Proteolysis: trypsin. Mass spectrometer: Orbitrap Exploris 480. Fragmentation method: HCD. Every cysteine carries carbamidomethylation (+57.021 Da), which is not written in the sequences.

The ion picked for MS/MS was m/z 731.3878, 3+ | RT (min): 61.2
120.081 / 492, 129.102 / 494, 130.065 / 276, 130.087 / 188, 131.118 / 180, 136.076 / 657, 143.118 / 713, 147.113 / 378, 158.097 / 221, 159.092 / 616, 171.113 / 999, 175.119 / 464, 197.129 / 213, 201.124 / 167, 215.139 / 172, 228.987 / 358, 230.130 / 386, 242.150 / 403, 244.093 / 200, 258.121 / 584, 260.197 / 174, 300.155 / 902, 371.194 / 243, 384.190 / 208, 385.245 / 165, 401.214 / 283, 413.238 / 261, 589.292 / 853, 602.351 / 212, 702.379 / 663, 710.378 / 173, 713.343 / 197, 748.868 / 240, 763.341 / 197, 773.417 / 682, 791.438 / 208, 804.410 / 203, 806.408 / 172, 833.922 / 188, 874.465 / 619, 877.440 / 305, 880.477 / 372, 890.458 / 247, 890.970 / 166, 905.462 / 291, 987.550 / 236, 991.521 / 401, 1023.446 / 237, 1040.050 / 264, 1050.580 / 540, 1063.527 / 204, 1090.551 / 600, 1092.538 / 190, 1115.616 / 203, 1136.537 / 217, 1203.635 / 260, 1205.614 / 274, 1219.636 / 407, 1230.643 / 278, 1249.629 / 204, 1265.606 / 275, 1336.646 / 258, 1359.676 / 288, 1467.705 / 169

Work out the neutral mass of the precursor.
2191.142 Da, calculated as (m/z − 1.00728) × 3.

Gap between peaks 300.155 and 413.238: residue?
Gap of 113.083 observed, consistent with residue mass 113.084 for leucine or isoleucine (L/I).

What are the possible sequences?
IGEILGLHEDQLTALSTPER
Certainty: confident

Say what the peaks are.
143.118 -> a2, 171.113 -> b2, 175.119 -> y1, 197.129 -> int. LT-H2O, 201.124 -> int. LS, 215.139 -> int. LT, 242.150 -> int. QL, 244.093 -> int. DQ, 300.155 -> b3, 384.190 -> y3-NH3, 385.245 -> a4, 401.214 -> y3, 413.238 -> b4, 589.292 -> y5, 702.379 -> y6, 710.378 -> b13++, 748.868 -> y13++, 773.417 -> y7, 833.922 -> y15++, 874.465 -> y8, 890.458 -> y16++, 987.550 -> y9, 1040.050 -> y19++, 1115.616 -> y10, 1205.614 -> b11, 1230.643 -> y11, 1359.676 -> y12